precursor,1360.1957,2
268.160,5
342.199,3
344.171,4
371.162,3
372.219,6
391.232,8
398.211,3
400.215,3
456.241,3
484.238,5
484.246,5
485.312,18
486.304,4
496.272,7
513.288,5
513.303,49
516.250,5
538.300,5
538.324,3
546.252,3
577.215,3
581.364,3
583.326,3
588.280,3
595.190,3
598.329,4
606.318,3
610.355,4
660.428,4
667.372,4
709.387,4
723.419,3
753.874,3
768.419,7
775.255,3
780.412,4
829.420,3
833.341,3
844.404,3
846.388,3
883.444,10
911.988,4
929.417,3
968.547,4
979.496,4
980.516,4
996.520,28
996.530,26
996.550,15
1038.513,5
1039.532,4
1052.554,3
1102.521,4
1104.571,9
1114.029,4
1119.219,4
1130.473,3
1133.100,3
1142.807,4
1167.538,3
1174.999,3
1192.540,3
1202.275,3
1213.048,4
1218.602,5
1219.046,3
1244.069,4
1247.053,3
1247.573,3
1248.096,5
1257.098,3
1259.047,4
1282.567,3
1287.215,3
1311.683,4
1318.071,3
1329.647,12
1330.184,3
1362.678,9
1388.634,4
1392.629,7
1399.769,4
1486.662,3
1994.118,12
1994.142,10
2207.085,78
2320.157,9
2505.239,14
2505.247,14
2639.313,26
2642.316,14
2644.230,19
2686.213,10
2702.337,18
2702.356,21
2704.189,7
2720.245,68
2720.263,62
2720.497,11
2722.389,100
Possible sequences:
- ITANIPGTDIPYTPNIAEWNFPFK: 99%
Mods: none | Elemental formula: C129H187N29O36 | Precursor error: +2.8 ppm | Order not shown by the fragments: I1-T2, A3-N4, P11-T13, P14-I16, A17-N20, P22-K24
Identified fragments:
391.232 y3
538.300 y4
1038.513 y8
1362.678 y11
2207.085 y19
2320.157 y20
2505.247 y22
400.215 b4
513.303 b5
610.355 b6
667.372 b7
768.419 b8
883.444 b9
996.530 b10
268.160 b3-H2O
496.272 b5-NH3
979.496 b10-NH3
484.238 PGTDI internal

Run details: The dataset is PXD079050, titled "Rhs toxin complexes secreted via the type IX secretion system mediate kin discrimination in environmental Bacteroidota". Organism(s): Chryseobacterium nematophagum. Experimental condition: material: culture supernatant (secreted proteins); genotype: wild type; time: overnight culture; extract: TCA precipitation. Proteolysis was carried out with trypsin. Spectra from timsTOF HT.